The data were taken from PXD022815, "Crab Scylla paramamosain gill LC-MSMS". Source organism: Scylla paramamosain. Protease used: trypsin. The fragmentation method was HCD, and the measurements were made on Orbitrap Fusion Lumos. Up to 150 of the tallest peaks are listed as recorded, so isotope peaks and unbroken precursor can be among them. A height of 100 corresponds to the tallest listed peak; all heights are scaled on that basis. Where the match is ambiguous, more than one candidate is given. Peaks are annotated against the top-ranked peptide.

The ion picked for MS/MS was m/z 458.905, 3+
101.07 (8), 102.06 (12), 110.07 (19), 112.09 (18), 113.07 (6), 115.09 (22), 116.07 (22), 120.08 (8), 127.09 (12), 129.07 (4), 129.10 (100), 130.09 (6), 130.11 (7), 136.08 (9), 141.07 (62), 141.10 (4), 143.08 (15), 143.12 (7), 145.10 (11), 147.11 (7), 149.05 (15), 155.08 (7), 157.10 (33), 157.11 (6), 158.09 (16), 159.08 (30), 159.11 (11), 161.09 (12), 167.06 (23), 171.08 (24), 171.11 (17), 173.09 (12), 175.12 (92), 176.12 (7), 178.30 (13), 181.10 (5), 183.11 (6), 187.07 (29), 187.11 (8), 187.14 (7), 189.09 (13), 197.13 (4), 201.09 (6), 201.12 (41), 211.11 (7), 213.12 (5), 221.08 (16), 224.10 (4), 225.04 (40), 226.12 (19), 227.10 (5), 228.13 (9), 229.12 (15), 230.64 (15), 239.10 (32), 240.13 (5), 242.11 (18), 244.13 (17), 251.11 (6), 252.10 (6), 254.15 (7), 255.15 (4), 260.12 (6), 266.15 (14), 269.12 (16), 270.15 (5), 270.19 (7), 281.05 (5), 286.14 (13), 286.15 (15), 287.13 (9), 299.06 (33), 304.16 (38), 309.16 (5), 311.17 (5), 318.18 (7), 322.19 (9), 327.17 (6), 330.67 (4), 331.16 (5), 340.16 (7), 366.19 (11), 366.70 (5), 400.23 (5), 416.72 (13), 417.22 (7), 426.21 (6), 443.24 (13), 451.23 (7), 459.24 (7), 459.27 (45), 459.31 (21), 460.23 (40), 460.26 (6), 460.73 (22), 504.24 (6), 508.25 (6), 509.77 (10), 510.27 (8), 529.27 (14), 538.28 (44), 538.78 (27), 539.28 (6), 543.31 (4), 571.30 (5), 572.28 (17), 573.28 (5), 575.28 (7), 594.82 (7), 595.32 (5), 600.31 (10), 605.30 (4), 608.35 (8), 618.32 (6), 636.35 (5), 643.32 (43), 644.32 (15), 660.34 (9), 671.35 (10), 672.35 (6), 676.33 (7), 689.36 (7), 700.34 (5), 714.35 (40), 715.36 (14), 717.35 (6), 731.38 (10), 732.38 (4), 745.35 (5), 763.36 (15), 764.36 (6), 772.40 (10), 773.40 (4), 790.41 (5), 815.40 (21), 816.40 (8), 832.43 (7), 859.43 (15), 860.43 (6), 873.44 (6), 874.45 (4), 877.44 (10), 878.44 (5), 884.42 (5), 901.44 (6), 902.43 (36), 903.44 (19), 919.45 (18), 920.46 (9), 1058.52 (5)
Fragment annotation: 175.12 y1 +R, 304.16 y2 +E, 230.64 y3++ +R, 660.34 y5 +AE, 330.67 y5++, 731.38 y6 +A, 366.19 y6++, 832.43 y7 +T, 416.72 y7++, 919.45 y8 +S, 509.77 y9++ +V, 538.28 y10++ +G, 594.82 y11++ +L, 187.07 b2 +AD, 157.11 y1-H2O, 158.09 y1-NH3, 286.15 y2-H2O, 287.13 y2-NH3, 443.24 y3-NH3, 572.28 y4-NH3, 643.32 y5-NH3, 714.35 y6-NH3, 815.40 y7-NH3, 902.43 y8-NH3, 451.23 y8-H2O++, 1058.52 y10-NH3, 529.27 y10-H2O++, 159.08 a2, 226.12 internal-GVS-H2O, 242.11 internal-STA-H2O, 244.13 internal-GVS, 260.12 internal-STA, 286.14 internal-DLG, 331.16 internal-STAA, 102.06 immonium E, 112.09 immonium R-NH3, 176.12 y1 iso1, 366.70 y6++ iso1, 417.22 y7++ iso1, 510.27 y9++ iso1, 538.78 y10++ iso1, 539.28 y10++ iso2, 573.28 y4-NH3 iso1, 595.32 y11++ iso1, 644.32 y5-NH3 iso1, 715.36 y6-NH3 iso1, 732.38 y6 iso1, 816.40 y7-NH3 iso1, 903.44 y8-NH3 iso1, 920.46 y8 iso1
Putative peptide: ADLGVSTAAERER (prob. 99%)
Modified residues: none; Share of listed intensity explained: 40%; Cleavages seen: 10 of 12; Observed mass: 1373.693 Da; Order not fixed by the main ion series: A1-D2, A9-E10